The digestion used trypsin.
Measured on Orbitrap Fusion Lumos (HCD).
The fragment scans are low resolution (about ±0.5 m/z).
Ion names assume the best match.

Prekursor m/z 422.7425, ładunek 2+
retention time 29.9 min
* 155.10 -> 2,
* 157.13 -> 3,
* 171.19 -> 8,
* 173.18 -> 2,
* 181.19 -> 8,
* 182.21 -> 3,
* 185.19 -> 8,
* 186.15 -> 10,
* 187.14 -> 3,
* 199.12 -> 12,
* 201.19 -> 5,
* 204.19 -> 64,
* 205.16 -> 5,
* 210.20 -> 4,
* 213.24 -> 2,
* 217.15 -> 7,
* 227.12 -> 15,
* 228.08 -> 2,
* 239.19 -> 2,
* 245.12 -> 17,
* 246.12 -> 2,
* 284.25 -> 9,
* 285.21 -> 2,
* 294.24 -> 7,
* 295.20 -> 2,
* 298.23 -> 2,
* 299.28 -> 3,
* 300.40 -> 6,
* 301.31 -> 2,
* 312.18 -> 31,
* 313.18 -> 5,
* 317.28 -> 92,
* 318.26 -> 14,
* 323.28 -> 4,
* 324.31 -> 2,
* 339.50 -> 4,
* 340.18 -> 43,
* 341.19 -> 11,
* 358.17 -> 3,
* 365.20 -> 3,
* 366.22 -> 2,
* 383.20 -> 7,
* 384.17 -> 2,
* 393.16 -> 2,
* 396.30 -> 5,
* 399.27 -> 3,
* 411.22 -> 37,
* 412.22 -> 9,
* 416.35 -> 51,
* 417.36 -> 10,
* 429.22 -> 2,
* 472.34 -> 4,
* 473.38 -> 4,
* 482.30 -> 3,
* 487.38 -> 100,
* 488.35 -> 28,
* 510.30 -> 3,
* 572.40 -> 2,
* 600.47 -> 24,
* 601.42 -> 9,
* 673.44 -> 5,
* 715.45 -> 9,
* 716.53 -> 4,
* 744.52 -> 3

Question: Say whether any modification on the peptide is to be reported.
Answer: No, there is none to report.

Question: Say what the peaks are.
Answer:
y2-H2O: 186.15
y2: 204.19
a2: 217.15
b2-H2O: 227.12
b2: 245.12
y3-H2O: 299.28
y3: 317.28
b3-H2O: 340.18
b3: 358.17
y4-NH3: 399.27
b4-H2O: 411.22
b4-H2O isotope: 412.22
y4: 416.35
y4 isotope: 417.36
b4: 429.22
y5: 487.38
y5 isotope: 488.35
b5-H2O: 510.30
y6: 600.47
y6 isotope: 601.42
y7: 715.45
y7 isotope: 716.53

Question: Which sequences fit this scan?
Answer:
- EDIAVLGK (0.99)